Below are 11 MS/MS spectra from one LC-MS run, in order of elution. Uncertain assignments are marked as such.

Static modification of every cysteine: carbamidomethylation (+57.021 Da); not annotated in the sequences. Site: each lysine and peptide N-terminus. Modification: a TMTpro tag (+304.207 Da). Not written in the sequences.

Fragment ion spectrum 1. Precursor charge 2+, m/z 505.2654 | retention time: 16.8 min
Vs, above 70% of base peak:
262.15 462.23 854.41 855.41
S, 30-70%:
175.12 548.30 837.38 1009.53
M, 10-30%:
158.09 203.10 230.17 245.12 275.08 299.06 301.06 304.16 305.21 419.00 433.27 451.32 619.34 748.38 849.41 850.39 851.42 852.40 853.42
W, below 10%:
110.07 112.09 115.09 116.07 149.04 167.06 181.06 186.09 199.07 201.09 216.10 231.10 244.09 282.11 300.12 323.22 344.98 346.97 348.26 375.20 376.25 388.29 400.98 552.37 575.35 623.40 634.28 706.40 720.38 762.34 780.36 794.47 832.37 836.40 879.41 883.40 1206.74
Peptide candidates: {"AGDAESR": "fairly high, 85%", "none of these": "very low, 15%"}
Ion assignments:
112.09  Imm-R-NH3
158.09  y1-NH3
175.12  y1
244.09  internal GDA
245.12  y2-NH3
262.15  y2
305.21  whole tag
348.26  a1
376.25  b1
433.27  b2
462.23  y4
548.30  b3
619.34  b4
634.28  y6
720.38  a5
748.38  b5
1009.53  p

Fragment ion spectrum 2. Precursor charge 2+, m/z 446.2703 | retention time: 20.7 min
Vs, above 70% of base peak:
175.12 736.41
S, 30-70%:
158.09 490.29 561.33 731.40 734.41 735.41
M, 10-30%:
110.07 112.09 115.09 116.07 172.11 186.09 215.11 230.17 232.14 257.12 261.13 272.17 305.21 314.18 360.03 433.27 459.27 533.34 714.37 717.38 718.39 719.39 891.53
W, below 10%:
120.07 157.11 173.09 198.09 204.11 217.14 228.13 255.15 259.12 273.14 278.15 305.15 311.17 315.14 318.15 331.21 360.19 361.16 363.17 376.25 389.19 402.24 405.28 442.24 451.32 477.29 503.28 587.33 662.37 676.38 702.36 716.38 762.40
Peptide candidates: {"AGGAGVR": "low, 45%", "none of these": "low, 55%"}
Ion assignments:
112.09  Imm-R-NH3
157.11  y1-H2O
158.09  y1-NH3
175.12  y1
186.09  internal GGA
228.13  internal AGV
305.21  whole tag
314.18  y3-NH3
331.21  y3
376.25  b1
402.24  y4
405.28  a2
433.27  b2
442.24  y5-NH3
459.27  y5
490.29  b3
533.34  a4
561.33  b4
891.53  p

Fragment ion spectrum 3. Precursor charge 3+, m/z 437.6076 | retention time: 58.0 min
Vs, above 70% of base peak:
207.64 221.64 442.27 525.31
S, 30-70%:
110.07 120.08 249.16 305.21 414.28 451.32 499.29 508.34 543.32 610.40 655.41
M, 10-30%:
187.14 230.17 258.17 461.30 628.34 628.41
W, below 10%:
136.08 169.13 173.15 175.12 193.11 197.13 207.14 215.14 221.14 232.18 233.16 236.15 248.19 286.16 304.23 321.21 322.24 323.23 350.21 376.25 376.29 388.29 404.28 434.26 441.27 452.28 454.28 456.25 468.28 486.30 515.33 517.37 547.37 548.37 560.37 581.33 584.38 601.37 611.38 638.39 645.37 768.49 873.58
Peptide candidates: unknown

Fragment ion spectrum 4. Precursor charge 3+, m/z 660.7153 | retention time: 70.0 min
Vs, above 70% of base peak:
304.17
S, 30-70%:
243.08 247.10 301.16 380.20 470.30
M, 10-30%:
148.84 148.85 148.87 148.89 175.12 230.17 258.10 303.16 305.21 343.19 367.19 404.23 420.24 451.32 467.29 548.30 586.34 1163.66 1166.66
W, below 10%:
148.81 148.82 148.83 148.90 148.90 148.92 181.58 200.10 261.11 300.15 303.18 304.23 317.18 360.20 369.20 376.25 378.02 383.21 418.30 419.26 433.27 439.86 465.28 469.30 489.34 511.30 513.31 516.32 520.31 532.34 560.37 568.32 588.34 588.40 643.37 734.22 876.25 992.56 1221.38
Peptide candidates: no peptide assigned

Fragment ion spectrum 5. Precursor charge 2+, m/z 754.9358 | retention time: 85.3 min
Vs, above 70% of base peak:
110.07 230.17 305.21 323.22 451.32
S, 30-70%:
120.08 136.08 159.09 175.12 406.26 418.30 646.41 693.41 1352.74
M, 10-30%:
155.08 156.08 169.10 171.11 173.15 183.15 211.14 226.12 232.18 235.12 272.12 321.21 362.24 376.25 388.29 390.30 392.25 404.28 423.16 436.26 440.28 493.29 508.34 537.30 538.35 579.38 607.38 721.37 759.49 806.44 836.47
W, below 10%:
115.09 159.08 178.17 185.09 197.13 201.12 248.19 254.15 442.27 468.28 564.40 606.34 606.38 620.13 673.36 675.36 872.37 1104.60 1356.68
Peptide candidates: {"TSLSMFSK": "medium, 75%", "none of these": "very low, 25%"}
Ion assignments:
120.08  Imm-F
305.21  whole tag
406.26  b1
451.32  y1
493.29  b2
538.35  y2
606.38  b3
693.41  b4
806.44  b5-H2O

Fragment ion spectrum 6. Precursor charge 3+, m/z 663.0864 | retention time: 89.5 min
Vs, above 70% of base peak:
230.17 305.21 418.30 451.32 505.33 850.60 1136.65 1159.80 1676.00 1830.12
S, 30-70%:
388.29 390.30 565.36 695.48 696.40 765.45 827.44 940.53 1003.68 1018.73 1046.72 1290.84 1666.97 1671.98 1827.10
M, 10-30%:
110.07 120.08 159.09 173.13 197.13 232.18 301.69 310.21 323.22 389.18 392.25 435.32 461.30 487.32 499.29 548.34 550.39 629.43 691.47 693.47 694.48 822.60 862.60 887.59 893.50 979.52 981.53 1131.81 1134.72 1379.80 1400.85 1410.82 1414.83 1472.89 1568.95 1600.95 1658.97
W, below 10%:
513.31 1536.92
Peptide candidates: not identified

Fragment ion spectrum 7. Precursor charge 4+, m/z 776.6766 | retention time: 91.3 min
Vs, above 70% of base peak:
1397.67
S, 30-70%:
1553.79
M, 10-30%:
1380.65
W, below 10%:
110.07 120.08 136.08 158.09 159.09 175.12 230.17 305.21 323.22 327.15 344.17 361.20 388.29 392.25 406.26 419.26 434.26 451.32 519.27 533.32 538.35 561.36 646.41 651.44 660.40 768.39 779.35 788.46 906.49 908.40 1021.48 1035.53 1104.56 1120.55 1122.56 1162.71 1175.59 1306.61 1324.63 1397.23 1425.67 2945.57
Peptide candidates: no confident match
Some peaks fit a peptide that may have been co-isolated: EVLEMESAWR [z=2] - y1 175.12, y2 361.20, y4 519.27, b2 533.32, b3 646.41, y6 779.35, b5 906.49, y7 908.40, y8 1021.48, b6 1035.53, y9 1120.55, b7 1122.56

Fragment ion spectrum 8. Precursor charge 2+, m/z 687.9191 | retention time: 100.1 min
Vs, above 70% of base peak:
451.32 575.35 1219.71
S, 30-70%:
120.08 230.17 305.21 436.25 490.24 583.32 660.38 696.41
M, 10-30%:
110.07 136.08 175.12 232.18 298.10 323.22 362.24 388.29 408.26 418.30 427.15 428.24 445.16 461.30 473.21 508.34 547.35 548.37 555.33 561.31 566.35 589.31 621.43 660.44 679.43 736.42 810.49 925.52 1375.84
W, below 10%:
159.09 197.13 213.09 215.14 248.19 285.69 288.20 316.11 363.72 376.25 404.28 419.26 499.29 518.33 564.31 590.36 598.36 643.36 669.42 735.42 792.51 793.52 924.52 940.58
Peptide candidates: unidentified

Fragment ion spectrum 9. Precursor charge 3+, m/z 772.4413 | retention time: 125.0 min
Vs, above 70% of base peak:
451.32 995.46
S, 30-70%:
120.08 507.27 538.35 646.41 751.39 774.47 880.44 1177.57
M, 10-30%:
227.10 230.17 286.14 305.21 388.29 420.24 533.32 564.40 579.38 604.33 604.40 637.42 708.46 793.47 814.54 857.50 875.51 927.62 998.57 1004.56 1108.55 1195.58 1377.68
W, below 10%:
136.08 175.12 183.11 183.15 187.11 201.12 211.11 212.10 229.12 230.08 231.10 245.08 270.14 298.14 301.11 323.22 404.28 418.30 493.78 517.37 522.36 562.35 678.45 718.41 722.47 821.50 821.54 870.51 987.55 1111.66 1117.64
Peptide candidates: {"SDPFEDLSLSVLAVSK": "high, 98%"}
Ion assignments:
120.08  Imm-F
183.11  internal LS-H2O
187.11  internal SV
201.12  internal LS
229.12  internal DL
245.08  internal ED
305.21  whole tag
451.32  y1
507.27  b2
538.35  y2
604.33  b3
637.42  y3
708.46  y4
751.39  b4
821.54  y5
880.44  b5
995.46  b6
1108.55  b7
1177.57  b8-H2O
1195.58  b8
1377.68  b10-H2O
Apparently also in the isolation window: VLSPILLNNILPTTAK [z=3] - b2 517.37, y2 522.36, b3 604.40, b5 814.54, y5 821.50, b6 927.62

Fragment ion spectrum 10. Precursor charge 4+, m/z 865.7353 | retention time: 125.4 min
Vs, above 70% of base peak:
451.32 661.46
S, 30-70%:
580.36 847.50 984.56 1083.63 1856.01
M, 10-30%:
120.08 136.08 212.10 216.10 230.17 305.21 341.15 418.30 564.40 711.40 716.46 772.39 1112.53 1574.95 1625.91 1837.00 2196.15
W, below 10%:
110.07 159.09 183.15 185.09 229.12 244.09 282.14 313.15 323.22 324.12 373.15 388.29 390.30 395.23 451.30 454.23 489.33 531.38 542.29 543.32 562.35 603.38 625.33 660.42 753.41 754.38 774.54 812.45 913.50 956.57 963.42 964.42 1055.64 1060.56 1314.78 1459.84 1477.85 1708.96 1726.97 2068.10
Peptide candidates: {"IANLMHVPPSLFTEPNEISQYLPIK": "high, 99%"}
Ion assignments:
110.07  Imm-H
120.08  Imm-F
136.08  Imm-Y
185.09  internal PS
212.10  internal PN
216.10  internal SQ
244.09  internal NE
282.14  internal PPS
305.21  whole tag
341.15  internal EPN
390.30  a1
395.23  internal PPSL
418.30  b1
451.32  y1
454.23  internal PNEI
489.33  b2
542.29  internal PPSLF
564.40  y2
603.38  b3
661.46  y3
716.46  b4
774.54  y4
847.50  b5
956.57  a6
984.56  b6
1055.64  a7
1083.63  b7
1459.84  b11-H2O
1477.85  b11
1837.00  b14-H2O

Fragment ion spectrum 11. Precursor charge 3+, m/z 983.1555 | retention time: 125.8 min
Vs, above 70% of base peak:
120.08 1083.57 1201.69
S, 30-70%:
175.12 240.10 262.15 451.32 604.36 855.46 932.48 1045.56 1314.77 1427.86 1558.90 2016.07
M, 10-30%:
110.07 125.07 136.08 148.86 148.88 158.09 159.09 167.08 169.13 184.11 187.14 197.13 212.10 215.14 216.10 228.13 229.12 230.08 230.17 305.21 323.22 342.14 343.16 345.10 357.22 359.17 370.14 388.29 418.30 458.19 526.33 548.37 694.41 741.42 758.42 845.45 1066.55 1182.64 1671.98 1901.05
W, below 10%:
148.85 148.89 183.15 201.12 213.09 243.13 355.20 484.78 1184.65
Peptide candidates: unassigned

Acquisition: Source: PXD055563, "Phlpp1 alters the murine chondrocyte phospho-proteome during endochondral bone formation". The sample was obtained from Mus musculus. Experimental condition: material: chondrocytes; extract: total protein (unenriched); fraction: 08. Proteins were cut into peptides with trypsin. Instrument: Orbitrap Fusion Lumos.